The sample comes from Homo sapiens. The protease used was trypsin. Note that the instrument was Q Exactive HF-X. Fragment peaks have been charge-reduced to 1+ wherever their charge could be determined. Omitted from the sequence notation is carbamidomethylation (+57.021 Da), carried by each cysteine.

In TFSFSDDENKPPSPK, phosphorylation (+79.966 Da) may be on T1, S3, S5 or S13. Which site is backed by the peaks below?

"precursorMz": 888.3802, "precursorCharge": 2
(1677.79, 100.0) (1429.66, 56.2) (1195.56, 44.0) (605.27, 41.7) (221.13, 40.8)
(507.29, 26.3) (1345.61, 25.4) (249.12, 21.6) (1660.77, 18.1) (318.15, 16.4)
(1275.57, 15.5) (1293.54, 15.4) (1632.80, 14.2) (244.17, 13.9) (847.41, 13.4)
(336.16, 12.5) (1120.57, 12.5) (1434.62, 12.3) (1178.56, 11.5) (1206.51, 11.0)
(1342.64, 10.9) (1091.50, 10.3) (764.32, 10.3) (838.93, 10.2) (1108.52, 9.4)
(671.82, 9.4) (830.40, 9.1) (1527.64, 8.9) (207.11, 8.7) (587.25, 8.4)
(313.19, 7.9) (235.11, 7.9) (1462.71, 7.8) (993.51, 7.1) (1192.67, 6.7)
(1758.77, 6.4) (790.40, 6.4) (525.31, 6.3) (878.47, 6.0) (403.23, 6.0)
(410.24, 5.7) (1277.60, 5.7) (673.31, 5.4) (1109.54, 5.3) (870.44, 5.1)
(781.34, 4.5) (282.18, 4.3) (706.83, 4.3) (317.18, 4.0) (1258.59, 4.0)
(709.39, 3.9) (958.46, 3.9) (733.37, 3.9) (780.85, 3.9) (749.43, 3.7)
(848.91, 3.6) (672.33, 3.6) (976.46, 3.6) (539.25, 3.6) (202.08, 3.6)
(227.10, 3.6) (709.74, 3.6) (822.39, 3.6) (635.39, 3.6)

Assigned site S13: TFSFSDDENKPPS(+79.97)PK. Looking at y5 at 605.27, y7 at 847.41 and y10 at 1206.51, the match is with S13, not with S5. The signal assigned to y5 at 605.27, y7 at 847.41 and y11 at 1293.54 is compatible with S13 and not with S3. S13 fits b2 at 249.12, y5 at 605.27 and y11 at 1293.54; the alternative, T1, fails to.

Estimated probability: 99%
Assigned peaks:
mz,ion
244.17,y2
605.27,y5
733.37,y6
847.41,y7
976.46,y8
1206.51,y10
1293.54,y11
1527.64,y13
764.32,y13^2
249.12,b2
336.16,b3
313.19,y3-H3PO4
410.24,y4-H3PO4
507.29,y5-H3PO4
587.25,y5-H2O
635.39,y6-H3PO4
749.43,y7-H3PO4
878.47,y8-H3PO4
993.51,y9-H3PO4
1108.52,y10-H3PO4
1195.56,y11-H3PO4
1342.64,y12-H3PO4
671.82,y12-H3PO4^2
1429.66,y13-H3PO4
318.15,b3-H2O
1434.62,b13-H3PO4
221.13,a2
207.11,internal FS-CO
235.11,internal FS